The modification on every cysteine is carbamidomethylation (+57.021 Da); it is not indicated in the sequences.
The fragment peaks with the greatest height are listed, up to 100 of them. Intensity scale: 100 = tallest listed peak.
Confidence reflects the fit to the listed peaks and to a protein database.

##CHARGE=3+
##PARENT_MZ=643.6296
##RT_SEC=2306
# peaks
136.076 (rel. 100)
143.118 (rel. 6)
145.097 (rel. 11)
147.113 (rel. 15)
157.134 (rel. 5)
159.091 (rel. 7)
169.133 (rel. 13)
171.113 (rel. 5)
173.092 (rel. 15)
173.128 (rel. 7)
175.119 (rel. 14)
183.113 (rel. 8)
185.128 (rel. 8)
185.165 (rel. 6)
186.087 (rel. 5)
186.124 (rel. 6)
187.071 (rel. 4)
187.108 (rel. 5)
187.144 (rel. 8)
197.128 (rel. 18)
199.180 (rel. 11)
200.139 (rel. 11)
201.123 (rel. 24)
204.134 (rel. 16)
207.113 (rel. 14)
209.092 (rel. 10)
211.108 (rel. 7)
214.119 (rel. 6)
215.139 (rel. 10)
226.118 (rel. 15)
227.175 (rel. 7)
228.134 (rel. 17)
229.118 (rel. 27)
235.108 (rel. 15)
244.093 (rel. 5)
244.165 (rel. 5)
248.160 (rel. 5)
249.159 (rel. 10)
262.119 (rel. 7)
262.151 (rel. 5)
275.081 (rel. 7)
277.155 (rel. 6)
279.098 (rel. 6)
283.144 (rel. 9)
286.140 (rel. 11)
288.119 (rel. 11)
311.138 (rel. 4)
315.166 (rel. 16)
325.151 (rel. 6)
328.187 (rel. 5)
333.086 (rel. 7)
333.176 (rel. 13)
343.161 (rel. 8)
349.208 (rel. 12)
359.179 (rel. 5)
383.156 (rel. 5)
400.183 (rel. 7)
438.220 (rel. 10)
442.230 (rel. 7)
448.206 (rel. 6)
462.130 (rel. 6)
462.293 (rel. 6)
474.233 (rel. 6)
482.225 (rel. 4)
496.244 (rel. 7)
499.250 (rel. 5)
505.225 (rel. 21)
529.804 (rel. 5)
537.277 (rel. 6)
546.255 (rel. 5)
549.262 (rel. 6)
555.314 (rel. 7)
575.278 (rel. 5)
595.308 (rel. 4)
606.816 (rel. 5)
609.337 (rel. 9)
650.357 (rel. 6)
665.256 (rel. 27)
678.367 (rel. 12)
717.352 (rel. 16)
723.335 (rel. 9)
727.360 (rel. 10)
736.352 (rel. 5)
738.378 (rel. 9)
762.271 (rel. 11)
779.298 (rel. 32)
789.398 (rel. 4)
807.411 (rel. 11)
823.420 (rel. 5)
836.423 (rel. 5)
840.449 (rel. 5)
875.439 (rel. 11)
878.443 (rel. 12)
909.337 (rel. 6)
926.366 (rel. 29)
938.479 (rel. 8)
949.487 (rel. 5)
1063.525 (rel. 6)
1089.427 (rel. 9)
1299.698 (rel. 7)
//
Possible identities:
* VEVNLGDLYFNCGDEGK, 0.99
Chemical formula: C83H125N21O30S; Theoretical neutral mass: 1927.8622 Da; Bond coverage: 14 of 16; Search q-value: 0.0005; Residues whose order the peaks leave open: V1-E2, G6-D7
Fragment matches: y1 +K 147.11, y2 +G 204.13, y3 +E 333.18, y4 +D 448.21, y5 +G 505.23, y6 +C 665.26, y7 +N 779.30, y8 +F 926.37, y9 +Y 1089.43, b2 +VE 229.12, b3 +V 328.19, b4 +N 442.23, b5 +L 555.31, b7 +GD 727.36, b8 +L 840.45, y2-H2O 186.12, y2-NH3 187.11, y3-H2O 315.17, y7-NH3 762.27, y8-NH3 909.34, b2-H2O 211.11, b6-NH3 595.31, b8-NH3 823.42, a2 201.12, int LGD 286.14, int EVN-H2O 325.15, int CGD 333.09, int EVN 343.16, int NLGD 400.18, int CGDE 462.13, imm Y 136.08

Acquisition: Proteolysis: trypsin. Run on Q Exactive, fragmented with HCD.